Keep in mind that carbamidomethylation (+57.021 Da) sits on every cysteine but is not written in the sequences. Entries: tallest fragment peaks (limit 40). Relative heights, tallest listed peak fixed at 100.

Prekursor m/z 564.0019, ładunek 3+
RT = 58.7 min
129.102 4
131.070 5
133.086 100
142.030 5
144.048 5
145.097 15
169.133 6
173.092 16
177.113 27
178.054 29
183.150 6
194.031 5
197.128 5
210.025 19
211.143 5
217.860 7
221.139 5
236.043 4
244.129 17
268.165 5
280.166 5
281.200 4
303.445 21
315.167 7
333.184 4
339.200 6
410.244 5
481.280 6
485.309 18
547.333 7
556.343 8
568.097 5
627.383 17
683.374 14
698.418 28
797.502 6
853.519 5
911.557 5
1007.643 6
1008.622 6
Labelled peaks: 145.10 y(3)++ +AAK | 485.31 y(5) +PV | 556.34 y(6) +A | 627.38 y(7) +A | 698.42 y(8) +A | 173.09 b(2) +TA | 244.13 b(3) +A | 315.17 b(4) +A | 683.37 b(8) | 129.10 y(1)-H2O | 268.17 int(APV) | 339.20 int(AAPV)
Candidates, best first:
1) TAAAPVTAPLVAAAPVAAK (prob. 99%)
Precursor mass error: +0.8 ppm | Explained intensity: 33% | Neutral mass: 1688.984 Da | Cleavage: one end was not made by the enzyme | Residues whose order the peaks leave open: T1-A2, P5-A8, P9-V11, P15-V16, A17-K19

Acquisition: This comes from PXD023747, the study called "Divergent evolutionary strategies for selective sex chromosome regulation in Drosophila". This sample is of Drosophila virilis origin. Experimental condition: treatment: FLAG pull-down of MSL2vir-FLAG; extract: anti-FLAG affinity purification, on-bead tryptic digest. Protein digestion was performed with trypsin. Fragmentation by HCD; spectra measured on Q Exactive HF.